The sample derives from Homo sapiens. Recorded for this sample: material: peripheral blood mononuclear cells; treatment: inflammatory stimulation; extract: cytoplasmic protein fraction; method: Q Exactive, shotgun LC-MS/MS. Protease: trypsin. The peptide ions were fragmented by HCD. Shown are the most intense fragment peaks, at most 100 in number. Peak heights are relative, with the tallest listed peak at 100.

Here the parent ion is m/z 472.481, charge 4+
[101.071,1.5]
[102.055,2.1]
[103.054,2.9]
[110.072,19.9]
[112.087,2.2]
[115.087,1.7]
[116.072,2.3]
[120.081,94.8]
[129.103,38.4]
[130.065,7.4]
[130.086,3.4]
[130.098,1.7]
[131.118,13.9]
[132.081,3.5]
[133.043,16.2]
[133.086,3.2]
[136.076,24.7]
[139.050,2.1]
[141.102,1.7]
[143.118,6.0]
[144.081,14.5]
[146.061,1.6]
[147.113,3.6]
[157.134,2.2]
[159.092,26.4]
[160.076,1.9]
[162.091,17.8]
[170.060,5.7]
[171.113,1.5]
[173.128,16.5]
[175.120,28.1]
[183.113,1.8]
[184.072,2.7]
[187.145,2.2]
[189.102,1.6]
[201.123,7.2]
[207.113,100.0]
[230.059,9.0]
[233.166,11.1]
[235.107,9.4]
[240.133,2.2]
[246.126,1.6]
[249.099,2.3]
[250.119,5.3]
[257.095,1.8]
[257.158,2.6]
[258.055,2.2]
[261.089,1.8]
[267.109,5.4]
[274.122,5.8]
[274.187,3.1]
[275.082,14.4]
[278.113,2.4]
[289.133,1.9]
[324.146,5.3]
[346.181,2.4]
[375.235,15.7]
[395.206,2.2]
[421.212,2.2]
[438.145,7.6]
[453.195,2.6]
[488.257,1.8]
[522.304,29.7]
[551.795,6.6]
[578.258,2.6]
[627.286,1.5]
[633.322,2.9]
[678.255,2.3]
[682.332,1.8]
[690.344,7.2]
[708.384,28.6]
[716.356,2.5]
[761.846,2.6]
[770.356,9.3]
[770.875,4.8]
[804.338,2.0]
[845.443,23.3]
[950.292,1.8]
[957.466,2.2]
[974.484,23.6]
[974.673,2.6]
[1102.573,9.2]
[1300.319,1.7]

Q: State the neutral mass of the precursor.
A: Multiplying (m/z − 1.00728) by 4 gives a neutral mass of 1885.895 Da.

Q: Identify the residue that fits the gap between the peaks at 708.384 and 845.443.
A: It works out to 137.059, which fits histidine (H) (residue mass 137.059).

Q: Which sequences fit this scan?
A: SFIC[Carbamidomethyl]NYKEHWFTVR (prob. 0.99)

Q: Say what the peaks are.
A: 102.055 (imm. E); 110.072 (imm. H); 112.087 (imm. R-NH3); 120.081 (imm. F); 133.043 (imm. C(cam)); 136.076 (imm. Y); 159.092 (imm. W); 173.128 (int(TV-CO)); 175.120 (y1); 183.113 (int(TV-H2O)); 201.123 (int(TV)); 207.113 (a2); 235.107 (b2); 246.126 (int(IC[Carbamidomethyl]-CO)); 249.099 (int(EH-H2O)); 250.119 (int(NY-CO)); 257.158 (y2-NH3); 267.109 (int(EH)); 274.122 (int(IC[Carbamidomethyl])); 274.187 (y2); 275.082 (int(C[Carbamidomethyl]N)); 278.113 (int(NY)); 324.146 (int(HW)); 346.181 (y5-NH3^2+); 375.235 (y3); 395.206 (int(KEH)); 438.145 (int(C[Carbamidomethyl]NY)); 522.304 (y4); 551.795 (y8^2+); 633.322 (y9^2+); 690.344 (y10^2+); 708.384 (y5); 761.846 (y11-NH3^2+); 770.356 (y11^2+); 845.443 (y6); 957.466 (y7-NH3); 974.484 (y7); 1102.573 (y8)

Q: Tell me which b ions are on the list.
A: b2.

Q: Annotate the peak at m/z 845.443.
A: The ion y6 accounts for m/z 845.443: the last 6 residues (HWFTVR), charge 1+.

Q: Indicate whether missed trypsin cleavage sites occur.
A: Yes; the enzyme missed 1, after K7.